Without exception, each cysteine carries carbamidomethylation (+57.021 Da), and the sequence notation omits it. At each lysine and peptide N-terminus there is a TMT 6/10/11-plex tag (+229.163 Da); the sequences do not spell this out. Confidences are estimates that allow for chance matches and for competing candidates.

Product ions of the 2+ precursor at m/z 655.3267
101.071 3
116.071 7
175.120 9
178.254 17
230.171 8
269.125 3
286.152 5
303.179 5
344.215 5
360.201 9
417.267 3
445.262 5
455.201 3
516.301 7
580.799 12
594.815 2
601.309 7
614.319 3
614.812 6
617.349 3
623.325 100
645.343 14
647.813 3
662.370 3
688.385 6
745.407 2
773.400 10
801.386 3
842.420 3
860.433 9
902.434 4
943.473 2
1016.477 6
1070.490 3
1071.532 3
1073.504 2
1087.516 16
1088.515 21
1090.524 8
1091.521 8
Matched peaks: Q immonium (101.071) | y1 (175.120) | intact tag (230.171) | y4++ (269.125) | y2-NH3 (286.152) | y2 (303.179) | b1 (344.215) | a2 (417.267) | b2 (445.262) | b3 (516.301) | y5-CH4SO (601.309) | a4 (617.349) | parent-CH4SO++ (623.325) | b4 (645.343) | a5 (745.407) | b5 (773.400) | y7-CH4SO (801.386) | b6-H2O (842.420) | b6 (860.433) | y8-CH4SO (902.434) | b7-CH4SO (943.473) | b8-CH4SO (1071.532)
Peptide matches: {"NTAEQSM(ox)QR": "99%"}
Modifications: oxidation on M7; Elemental formula: C48[13C]4H89N16[15N]O20S; Intensity explained: 61%; Cleavages seen: 8 of 8; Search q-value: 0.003; Neutral mass: 1308.639 Da; Residues whose order the peaks leave open: none

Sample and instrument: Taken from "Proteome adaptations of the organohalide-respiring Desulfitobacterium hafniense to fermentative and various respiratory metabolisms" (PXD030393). Organism(s): Desulfitobacterium hafniense DCB-2. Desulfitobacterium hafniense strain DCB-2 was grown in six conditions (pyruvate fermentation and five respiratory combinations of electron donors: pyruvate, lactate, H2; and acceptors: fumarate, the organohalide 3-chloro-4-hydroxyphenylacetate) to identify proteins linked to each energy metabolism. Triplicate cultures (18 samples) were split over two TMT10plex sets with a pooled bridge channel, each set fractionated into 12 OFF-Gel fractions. Cell pellets sonicated, SDS-solubilised, FASP digestion with Lys-C/trypsin, TMT10plex labelling, pooled, OFF-Gel fractionation into 12 fractions; nano RP C18 LC on Orbitrap Fusion Lumos, top-speed DDA with HCD. Protease: trypsin. Fragmentation: HCD; instrument: Orbitrap Fusion Lumos.